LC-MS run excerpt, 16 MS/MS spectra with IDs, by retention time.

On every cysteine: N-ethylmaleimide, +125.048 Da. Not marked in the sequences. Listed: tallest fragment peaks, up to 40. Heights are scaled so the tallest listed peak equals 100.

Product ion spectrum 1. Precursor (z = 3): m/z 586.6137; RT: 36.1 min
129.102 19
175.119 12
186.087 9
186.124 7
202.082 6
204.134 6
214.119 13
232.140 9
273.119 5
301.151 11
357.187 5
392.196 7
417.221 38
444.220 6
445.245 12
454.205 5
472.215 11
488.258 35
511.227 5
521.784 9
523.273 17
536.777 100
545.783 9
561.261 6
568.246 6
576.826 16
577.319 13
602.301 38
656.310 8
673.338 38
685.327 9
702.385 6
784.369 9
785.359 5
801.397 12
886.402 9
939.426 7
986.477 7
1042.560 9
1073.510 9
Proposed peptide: GGVSGGGGGVSGGAQANAGQGR
Confidence: 99%
Next best: n/a
Precursor error: -0.5 ppm; Explained intensity: 57%; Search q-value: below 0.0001
Explained peaks:
- y_1 +R, 175.119
- y_2 +G, 232.140
- y_4 +GQ, 417.221
- y_5 +A, 488.258
- y_6 +N, 602.301
- y_7 +A, 673.338
- y_8 +Q, 801.397
- y_11 +GGA, 986.477
- y_12 +S, 1073.510
- b_3 +GGV, 214.119
- b_4 +S, 301.151
- b_7 +GGG, 472.215
- b_10 +GGV, 685.327
- b_13 +SGG, 886.402
- y_7-NH3, 656.310
- y_8-NH3, 784.369
- b_7-H2O, 454.205
- b_8-H2O, 511.227
- b_9-H2O, 568.246
- b_14-H2O, 939.426
- a_3, 186.124
- a_7, 444.220
- internal-AN, 186.087
- internal-SGG, 202.082
- internal-SGGA, 273.119

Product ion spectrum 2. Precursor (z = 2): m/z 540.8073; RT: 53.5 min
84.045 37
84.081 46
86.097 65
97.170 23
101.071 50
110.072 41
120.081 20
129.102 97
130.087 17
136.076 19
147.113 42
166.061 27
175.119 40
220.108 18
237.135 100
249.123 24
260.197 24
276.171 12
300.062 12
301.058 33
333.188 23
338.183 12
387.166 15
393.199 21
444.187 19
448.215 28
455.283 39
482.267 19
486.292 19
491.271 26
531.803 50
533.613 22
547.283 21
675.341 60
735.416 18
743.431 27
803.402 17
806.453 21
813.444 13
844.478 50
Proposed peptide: VHTVGTPEIK
Confidence: 99%
Next best: n/a
Precursor error: +2.3 ppm; Explained intensity: 54%; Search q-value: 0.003
Explained peaks:
- y_1 +K, 147.113
- y_2 +I, 260.197
- y_4 +PE, 486.292
- y_7 +VGT, 743.431
- y_8 +T, 844.478
- y_9^2 +H, 491.271
- b_2 +VH, 237.135
- b_3 +T, 338.183
- y_1-H2O, 129.102
- y_1-NH3, 130.087
- y_9-H2O^2, 482.267
- b_8-H2O, 803.402
- parent-H2O^2, 531.803
- immonium E-H2O, 84.045
- immonium K-NH3, 84.081
- immonium L/I, 86.097
- immonium H, 110.072

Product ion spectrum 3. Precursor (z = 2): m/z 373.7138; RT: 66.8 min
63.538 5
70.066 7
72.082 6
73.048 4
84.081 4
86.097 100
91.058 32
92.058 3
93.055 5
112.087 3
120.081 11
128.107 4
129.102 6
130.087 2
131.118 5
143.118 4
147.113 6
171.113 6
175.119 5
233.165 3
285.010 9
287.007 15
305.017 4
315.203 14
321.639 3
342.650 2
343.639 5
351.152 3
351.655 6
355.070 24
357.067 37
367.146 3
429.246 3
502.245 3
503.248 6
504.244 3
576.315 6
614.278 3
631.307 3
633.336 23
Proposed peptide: LGFNPAK
Confidence: 99%
Next best: n/a
Precursor error: +1.0 ppm; Explained intensity: 48%; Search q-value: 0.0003
Explained peaks:
- y_1 +K, 147.113
- y_3 +PA, 315.203
- y_4 +N, 429.246
- y_5 +F, 576.315
- y_6 +G, 633.336
- b_2 +LG, 171.113
- y_1-H2O, 129.102
- y_1-NH3, 130.087
- a_2, 143.118
- immonium P, 70.066
- immonium K-NH3, 84.081
- immonium L/I, 86.097
- immonium F, 120.081

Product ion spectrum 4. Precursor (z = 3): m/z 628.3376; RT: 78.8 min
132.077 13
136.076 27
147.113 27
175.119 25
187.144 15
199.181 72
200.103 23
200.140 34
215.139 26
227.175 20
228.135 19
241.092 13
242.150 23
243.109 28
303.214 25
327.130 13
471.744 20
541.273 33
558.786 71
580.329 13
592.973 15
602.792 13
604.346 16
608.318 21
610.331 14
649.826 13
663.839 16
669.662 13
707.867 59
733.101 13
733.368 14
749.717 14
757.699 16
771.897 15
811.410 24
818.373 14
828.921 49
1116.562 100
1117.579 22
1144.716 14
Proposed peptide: LINQAQVPADTQSVDKR
Confidence: 99%
Next best: n/a
Precursor error: +0.1 ppm; Explained intensity: 58%; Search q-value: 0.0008
Explained peaks:
- y_1 +R, 175.119
- y_2 +K, 303.214
- y_5 +SVD, 604.346
- y_10, 1116.562
- y_10^2, 558.786
- y_11^2 +V, 608.318
- y_13^2 +AQ, 707.867
- y_14^2 +Q, 771.897
- y_15^2 +N, 828.921
- b_2 +LI, 227.175
- y_12-NH3^2, 663.839
- a_2, 199.181
- internal-QA, 200.103
- internal-IN-CO, 200.140
- internal-IN, 228.135
- internal-NQ, 243.109

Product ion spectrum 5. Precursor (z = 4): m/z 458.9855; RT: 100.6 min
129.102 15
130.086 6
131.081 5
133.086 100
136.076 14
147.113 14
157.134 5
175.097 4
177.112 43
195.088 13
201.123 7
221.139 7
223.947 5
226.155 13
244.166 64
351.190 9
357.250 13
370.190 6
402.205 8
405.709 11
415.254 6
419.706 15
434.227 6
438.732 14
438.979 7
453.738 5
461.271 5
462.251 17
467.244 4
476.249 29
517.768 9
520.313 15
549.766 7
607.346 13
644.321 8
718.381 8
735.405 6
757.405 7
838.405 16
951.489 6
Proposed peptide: GHEKDSLALM[Oxidation]QSYLPK
Confidence: 99%
Next best: n/a
Precursor error: -0.5 ppm; Explained intensity: 49%; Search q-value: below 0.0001
Explained peaks:
- y_1 +K, 147.113
- y_2 +P, 244.166
- y_3 +L, 357.250
- y_4 +Y, 520.313
- y_5 +S, 607.346
- y_6 +Q, 735.405
- b_2 +GH, 195.088
- b_8, 838.405
- b_8^2, 419.706
- b_9 +L, 951.489
- b_9^2, 476.249
- b_10^2 +M[Oxidation], 549.766
- y_1-H2O, 129.102
- y_1-NH3, 130.086
- y_2-H2O, 226.155
- y_6-NH3, 718.381
- b_9-H2O^2, 467.244
- internal-SL, 201.123
- immonium Y, 136.076

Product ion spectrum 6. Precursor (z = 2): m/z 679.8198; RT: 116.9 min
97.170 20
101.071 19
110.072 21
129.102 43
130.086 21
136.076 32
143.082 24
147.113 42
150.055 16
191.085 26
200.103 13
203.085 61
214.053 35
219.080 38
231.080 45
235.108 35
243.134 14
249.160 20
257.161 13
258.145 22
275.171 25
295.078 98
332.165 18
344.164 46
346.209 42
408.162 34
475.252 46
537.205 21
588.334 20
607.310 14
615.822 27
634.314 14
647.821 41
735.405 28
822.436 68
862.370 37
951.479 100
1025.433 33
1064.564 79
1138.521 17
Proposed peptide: M[Oxidation]M[Oxidation]LESFIEAQK
Confidence: 99%
Next best: n/a
Precursor error: -0.5 ppm; Explained intensity: 67%; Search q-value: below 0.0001
Explained peaks:
- y_1 +K, 147.113
- y_2 +Q, 275.171
- y_3 +A, 346.209
- y_4 +E, 475.252
- y_5 +I, 588.334
- y_6 +F, 735.405
- y_7 +S, 822.436
- y_8 +E, 951.479
- y_9 +L, 1064.564
- b_2 +M[Oxidation]M[Oxidation], 295.078
- b_3 +L, 408.162
- b_4 +E, 537.205
- y_1-H2O, 129.102
- y_1-NH3, 130.086
- y_2-H2O, 257.161
- y_2-NH3, 258.145
- b_2-CH4SO, 231.080
- b_3-CH4SO, 344.164
- parent-CH4SO^2, 647.821
- internal-AQ, 200.103
- internal-SF, 235.108
- internal-LE, 243.134
- immonium Q, 101.071

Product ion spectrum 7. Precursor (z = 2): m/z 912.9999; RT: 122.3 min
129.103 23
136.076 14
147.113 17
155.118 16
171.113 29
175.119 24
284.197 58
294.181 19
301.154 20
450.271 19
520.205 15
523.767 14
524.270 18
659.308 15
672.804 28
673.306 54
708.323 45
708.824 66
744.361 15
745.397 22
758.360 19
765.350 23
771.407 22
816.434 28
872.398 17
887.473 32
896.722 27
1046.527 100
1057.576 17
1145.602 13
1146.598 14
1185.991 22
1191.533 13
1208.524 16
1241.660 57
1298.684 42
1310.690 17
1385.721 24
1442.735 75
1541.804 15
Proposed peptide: VAIVGSGPSGLAASQQLNR
Confidence: 99%
Next best: n/a
Precursor error: -0.1 ppm; Explained intensity: 40%; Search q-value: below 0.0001
Explained peaks:
- y_1 +R, 175.119
- y_6, 745.397
- y_7 +A, 816.434
- y_8 +A, 887.473
- y_10 +GL, 1057.576
- y_12 +PS, 1241.660
- y_13 +G, 1298.684
- y_14 +S, 1385.721
- y_15 +G, 1442.735
- y_16 +V, 1541.804
- y_16^2, 771.407
- b_2 +VA, 171.113
- b_3 +I, 284.197

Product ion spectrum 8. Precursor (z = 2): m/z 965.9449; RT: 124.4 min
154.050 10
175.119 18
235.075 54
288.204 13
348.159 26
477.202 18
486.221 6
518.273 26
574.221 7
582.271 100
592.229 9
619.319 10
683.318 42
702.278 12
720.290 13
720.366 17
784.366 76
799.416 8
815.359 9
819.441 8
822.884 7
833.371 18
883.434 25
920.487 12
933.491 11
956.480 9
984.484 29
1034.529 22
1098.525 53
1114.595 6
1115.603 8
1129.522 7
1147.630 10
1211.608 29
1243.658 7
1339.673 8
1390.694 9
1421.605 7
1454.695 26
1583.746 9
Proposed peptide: SM[Oxidation]LEDQLNTVTTPM[Oxidation]YR
Confidence: 99%
Next best: n/a
Precursor error: -3.1 ppm; Explained intensity: 88%; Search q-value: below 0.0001
Explained peaks:
- y_1 +R, 175.119
- y_4 +PM[Oxidation]Y, 582.271
- y_5 +T, 683.318
- y_6 +T, 784.366
- y_7 +V, 883.434
- y_8 +T, 984.484
- y_9 +N, 1098.525
- y_10 +L, 1211.608
- y_11 +Q, 1339.673
- y_12 +D, 1454.695
- y_13 +E, 1583.746
- b_2 +SM[Oxidation], 235.075
- b_3 +L, 348.159
- b_4 +E, 477.202
- b_5 +D, 592.229
- b_6 +Q, 720.290
- b_7 +L, 833.371
- y_4-CH4SO, 518.273
- y_5-CH4SO, 619.319
- y_6-CH4SO, 720.366
- y_7-CH4SO, 819.441
- y_8-CH4SO, 920.487
- y_9-CH4SO, 1034.529
- y_12-CH4SO, 1390.694
- b_5-H2O, 574.221
- b_6-H2O, 702.278
- b_7-H2O, 815.359
- b_10-H2O, 1129.522
- internal-LEDQ, 486.221

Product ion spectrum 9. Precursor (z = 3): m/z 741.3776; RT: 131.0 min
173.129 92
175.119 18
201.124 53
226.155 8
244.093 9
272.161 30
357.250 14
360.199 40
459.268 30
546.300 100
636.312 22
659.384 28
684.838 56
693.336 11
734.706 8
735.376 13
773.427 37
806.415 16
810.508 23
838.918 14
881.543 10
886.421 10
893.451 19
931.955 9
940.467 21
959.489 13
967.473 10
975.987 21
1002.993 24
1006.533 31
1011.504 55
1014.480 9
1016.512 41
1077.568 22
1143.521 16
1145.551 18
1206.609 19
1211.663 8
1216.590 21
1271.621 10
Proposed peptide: SLAAGLNHEIAEGGENLSVGQR
Confidence: 99%
Next best: n/a
Precursor error: +1.0 ppm; Explained intensity: 77%; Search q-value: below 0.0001
Explained peaks:
- y_1 +R, 175.119
- y_3 +GQ, 360.199
- y_4 +V, 459.268
- y_5 +S, 546.300
- y_6 +L, 659.384
- y_7 +N, 773.427
- y_9 +GE, 959.489
- y_10 +G, 1016.512
- y_11 +E, 1145.551
- y_12 +A, 1216.590
- y_18^2, 940.467
- y_19^2 +A, 975.987
- y_20^2 +A, 1011.504
- b_2 +SL, 201.124
- b_3 +A, 272.161
- b_9, 893.451
- b_10 +I, 1006.533
- b_11 +A, 1077.568
- b_12 +E, 1206.609
- b_17^2, 838.918
- y_19-NH3^2, 967.473
- y_20-NH3^2, 1002.993
- a_2, 173.129
- parent-H2O^3, 735.376
- internal-EN, 244.093

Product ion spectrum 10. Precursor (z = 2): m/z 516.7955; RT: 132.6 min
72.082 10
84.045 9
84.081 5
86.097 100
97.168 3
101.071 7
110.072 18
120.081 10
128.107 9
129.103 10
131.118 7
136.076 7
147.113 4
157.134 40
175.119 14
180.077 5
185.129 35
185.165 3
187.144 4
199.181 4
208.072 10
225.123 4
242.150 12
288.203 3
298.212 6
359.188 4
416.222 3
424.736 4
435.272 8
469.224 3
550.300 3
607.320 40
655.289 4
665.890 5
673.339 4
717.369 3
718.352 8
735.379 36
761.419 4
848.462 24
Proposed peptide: ALLQGDFIR
Confidence: 99%
Next best: n/a
Precursor error: +0.1 ppm; Explained intensity: 75%; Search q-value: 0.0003
Explained peaks:
- y_1 +R, 175.119
- y_2 +I, 288.203
- y_3 +F, 435.272
- y_4 +D, 550.300
- y_5 +G, 607.320
- y_6 +Q, 735.379
- y_7 +L, 848.462
- y_7^2, 424.736
- b_2 +AL, 185.129
- b_3 +L, 298.212
- y_6-H2O, 717.369
- y_6-NH3, 718.352
- y_6-H2O^2, 359.188
- y_7-NH3^2, 416.222
- a_2, 157.134
- internal-LQ, 242.150
- immonium Q-NH3, 84.045
- immonium L/I, 86.097
- immonium Q, 101.071
- immonium F, 120.081

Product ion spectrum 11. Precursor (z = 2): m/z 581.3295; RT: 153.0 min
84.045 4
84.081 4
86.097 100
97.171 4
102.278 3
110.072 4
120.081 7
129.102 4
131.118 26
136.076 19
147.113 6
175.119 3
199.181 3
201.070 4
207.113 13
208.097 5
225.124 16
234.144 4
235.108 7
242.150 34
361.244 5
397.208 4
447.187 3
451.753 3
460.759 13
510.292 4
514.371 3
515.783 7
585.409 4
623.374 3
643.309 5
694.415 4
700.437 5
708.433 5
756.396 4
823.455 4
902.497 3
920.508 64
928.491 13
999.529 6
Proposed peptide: IQPDSFLTLK
Confidence: 99%
Next best: n/a
Precursor error: +0.3 ppm; Explained intensity: 70%; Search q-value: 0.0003
Explained peaks:
- y_1 +K, 147.113
- y_3 +TL, 361.244
- y_6 +SFL, 708.433
- y_7 +D, 823.455
- y_8 +P, 920.508
- y_8^2, 460.759
- b_2 +IQ, 242.150
- y_1-H2O, 129.102
- y_8-H2O, 902.497
- y_8-H2O^2, 451.753
- y_9-H2O^2, 515.783
- b_2-NH3, 225.124
- internal-SF-CO, 207.113
- internal-SF, 235.108
- internal-PDSF, 447.187
- immonium Q-NH3, 84.045
- immonium K-NH3, 84.081
- immonium L/I, 86.097
- immonium F, 120.081
Likely also present: AHM[Oxidation]GM[Oxidation]FTELAILYSK (3+, m/z 581.95): y_2 234.144, y_3 397.208, y_4 510.292, y_5 623.374, y_6 694.415

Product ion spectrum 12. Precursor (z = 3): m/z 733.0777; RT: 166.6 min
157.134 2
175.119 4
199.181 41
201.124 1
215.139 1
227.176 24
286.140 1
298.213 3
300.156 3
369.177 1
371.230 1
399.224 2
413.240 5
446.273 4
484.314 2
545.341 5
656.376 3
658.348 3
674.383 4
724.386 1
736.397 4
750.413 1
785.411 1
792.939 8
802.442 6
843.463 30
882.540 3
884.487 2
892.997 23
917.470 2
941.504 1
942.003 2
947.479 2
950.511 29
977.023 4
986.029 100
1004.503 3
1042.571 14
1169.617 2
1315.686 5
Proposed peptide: LLADVTLRPTLSDQEVSLAR
Confidence: 99%
Next best: n/a
Precursor error: -0.1 ppm; Explained intensity: 97%; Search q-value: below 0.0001
Explained peaks:
- y_1 +R, 175.119
- y_4 +SLA, 446.273
- y_5 +V, 545.341
- y_6 +E, 674.383
- y_7 +Q, 802.442
- y_8 +D, 917.470
- y_9 +S, 1004.503
- y_12 +PTL, 1315.686
- y_12^2, 658.348
- y_13^2 +R, 736.397
- y_14^2 +L, 792.939
- y_15^2 +T, 843.463
- y_16^2 +V, 892.997
- y_17^2 +D, 950.511
- y_18^2 +A, 986.029
- y_19^2 +L, 1042.571
- b_2 +LL, 227.176
- b_3 +A, 298.213
- b_4 +D, 413.240
- b_8, 882.540
- y_6-H2O, 656.376
- y_7-NH3, 785.411
- y_16-NH3^2, 884.487
- y_17-H2O^2, 941.504
- y_17-NH3^2, 942.003
- y_18-H2O^2, 977.023
- a_2, 199.181
- internal-VT, 201.124
- internal-TL, 215.139
- internal-ADV, 286.140
- internal-LAD, 300.156
- internal-VSLA, 371.230
- internal-LADV, 399.224

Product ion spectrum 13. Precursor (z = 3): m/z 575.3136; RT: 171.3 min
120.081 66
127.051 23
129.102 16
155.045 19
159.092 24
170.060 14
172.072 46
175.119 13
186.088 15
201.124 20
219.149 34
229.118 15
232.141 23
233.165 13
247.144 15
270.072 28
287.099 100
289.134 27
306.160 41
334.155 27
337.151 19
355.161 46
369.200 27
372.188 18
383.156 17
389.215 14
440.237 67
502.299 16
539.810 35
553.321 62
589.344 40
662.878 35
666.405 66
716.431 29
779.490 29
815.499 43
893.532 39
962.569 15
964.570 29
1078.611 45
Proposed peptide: GNDLFVNANLLIAHGR
Confidence: 99%
Next best: n/a
Precursor error: +1.4 ppm; Explained intensity: 70%; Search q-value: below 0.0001
Explained peaks:
- y_1 +R, 175.119
- y_2 +G, 232.141
- y_3 +H, 369.200
- y_4 +A, 440.237
- y_5 +I, 553.321
- y_6 +L, 666.405
- y_7 +L, 779.490
- y_8 +N, 893.532
- y_9 +A, 964.570
- y_10 +N, 1078.611
- y_10^2, 539.810
- y_11^2 +V, 589.344
- y_12^2 +F, 662.878
- b_2 +GN, 172.072
- b_3 +D, 287.099
- b_2-NH3, 155.045
- b_3-NH3, 270.072
- b_4-NH3, 383.156
- internal-NA, 186.088
- internal-DL-CO, 201.124
- internal-FV-CO, 219.149
- internal-DL, 229.118
- internal-FV, 247.144
- immonium F, 120.081
Likely also present: WFVTILNQK (2+, m/z 574.83): b_2 334.155, y_3 389.215, y_4 502.299, y_6 716.431, y_7 815.499, y_8 962.569

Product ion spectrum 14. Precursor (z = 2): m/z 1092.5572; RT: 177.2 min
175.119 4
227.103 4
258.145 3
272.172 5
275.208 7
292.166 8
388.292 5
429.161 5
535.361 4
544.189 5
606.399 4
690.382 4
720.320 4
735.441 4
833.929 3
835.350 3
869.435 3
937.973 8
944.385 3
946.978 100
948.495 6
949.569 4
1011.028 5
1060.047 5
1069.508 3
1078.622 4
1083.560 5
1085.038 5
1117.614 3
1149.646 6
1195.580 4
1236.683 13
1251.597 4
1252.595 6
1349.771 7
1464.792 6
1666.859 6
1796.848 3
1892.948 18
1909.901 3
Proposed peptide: YKPESDDLSAETIEAFLKK
Confidence: 99%
Next best: n/a
Precursor error: +0.0 ppm; Explained intensity: 80%; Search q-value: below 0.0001
Explained peaks:
- y_2 +KK, 275.208
- y_3 +L, 388.292
- y_4 +F, 535.361
- y_5 +A, 606.399
- y_6 +E, 735.441
- y_8 +TI, 949.569
- y_9 +E, 1078.622
- y_10 +A, 1149.646
- y_11 +S, 1236.683
- y_12 +L, 1349.771
- y_13 +D, 1464.792
- y_15 +SD, 1666.859
- y_15^2, 833.929
- y_17 +PE, 1892.948
- y_17^2, 946.978
- y_18^2 +K, 1011.028
- b_2 +YK, 292.166
- b_6, 720.320
- b_7 +D, 835.350
- b_17, 1909.901
- y_17-H2O^2, 937.973
- parent-H2O^2, 1083.560
- internal-PE, 227.103
- internal-PESD, 429.161
- internal-PESDD, 544.189

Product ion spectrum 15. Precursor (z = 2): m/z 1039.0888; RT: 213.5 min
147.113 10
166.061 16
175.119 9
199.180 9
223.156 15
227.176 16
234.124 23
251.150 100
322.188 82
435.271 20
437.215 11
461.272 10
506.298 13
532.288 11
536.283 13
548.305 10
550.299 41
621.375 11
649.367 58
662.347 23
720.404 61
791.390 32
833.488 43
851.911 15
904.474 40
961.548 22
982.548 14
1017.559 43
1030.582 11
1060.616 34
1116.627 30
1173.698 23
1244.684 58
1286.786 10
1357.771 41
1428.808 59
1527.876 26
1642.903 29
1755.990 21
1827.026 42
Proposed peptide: LHALDVAIQVIIENSSGAVK
Confidence: 99%
Next best: n/a
Precursor error: +2.5 ppm; Explained intensity: 92%; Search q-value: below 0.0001
Explained peaks:
- y_1 +K, 147.113
- y_5, 461.272
- y_6 +S, 548.305
- y_7 +N, 662.347
- y_8 +E, 791.390
- y_9 +I, 904.474
- y_10 +I, 1017.559
- y_11 +V, 1116.627
- y_12 +Q, 1244.684
- y_13 +I, 1357.771
- y_14 +A, 1428.808
- y_15 +V, 1527.876
- y_16 +D, 1642.903
- y_17 +L, 1755.990
- y_18 +A, 1827.026
- y_19^2 +H, 982.548
- b_2 +LH, 251.150
- b_3 +A, 322.188
- b_4 +L, 435.271
- b_5 +D, 550.299
- b_6 +V, 649.367
- b_7 +A, 720.404
- b_8 +I, 833.488
- b_9 +Q, 961.548
- b_10 +V, 1060.616
- b_11 +I, 1173.698
- b_12 +I, 1286.786
- b_5-H2O, 532.288
- a_2, 223.156
- a_6, 621.375
- parent-NH3^2, 1030.582
- internal-II-CO, 199.180
- internal-II, 227.176
- internal-HALD, 437.215

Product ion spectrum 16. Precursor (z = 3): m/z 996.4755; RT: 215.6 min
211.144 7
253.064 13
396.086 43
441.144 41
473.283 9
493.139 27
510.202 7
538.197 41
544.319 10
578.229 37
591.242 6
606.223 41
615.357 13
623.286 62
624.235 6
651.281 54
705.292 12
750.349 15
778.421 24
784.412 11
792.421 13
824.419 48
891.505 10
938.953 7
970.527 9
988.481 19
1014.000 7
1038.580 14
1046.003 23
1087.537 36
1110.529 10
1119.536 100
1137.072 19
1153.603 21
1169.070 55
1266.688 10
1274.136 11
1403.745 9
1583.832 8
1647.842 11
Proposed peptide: CPDPLVFDVNDPM[Oxidation]HLDFIYAAANLR
Confidence: 99%
Next best: n/a
Precursor error: +1.8 ppm; Explained intensity: 78%; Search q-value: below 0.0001
Explained peaks:
- y_4, 473.283
- y_5 +A, 544.319
- y_6 +A, 615.357
- y_7 +Y, 778.421
- y_8 +I, 891.505
- y_9 +F, 1038.580
- y_10 +D, 1153.603
- y_11 +L, 1266.688
- y_12 +H, 1403.745
- y_14 +PM[Oxidation], 1647.842
- y_14^2, 824.419
- y_16^2 +ND, 938.953
- y_17^2 +V, 988.481
- y_18^2 +D, 1046.003
- y_19^2 +F, 1119.536
- y_20^2 +V, 1169.070
- y_22^2 +PL, 1274.136
- b_3 +CPD, 441.144
- b_4 +P, 538.197
- b_5 +L, 651.281
- b_6 +V, 750.349
- y_14-CH4SO, 1583.832
- y_14-CH4SO^2, 792.421
- y_18-CH4SO^2, 1014.000
- y_19-CH4SO^2, 1087.537
- y_19-H2O^2, 1110.529
- y_20-CH4SO^2, 1137.072
- a_4, 510.202
- a_5, 623.286
- internal-PL, 211.144

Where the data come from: Sample species: Drosophila melanogaster. Conditions of this sample: strain: S2R+; material: cells; genotype: control knockdown (lacZ dsRNA). Proteolytic enzyme: trypsin. How were the spectra acquired? On Q Exactive Plus, using HCD.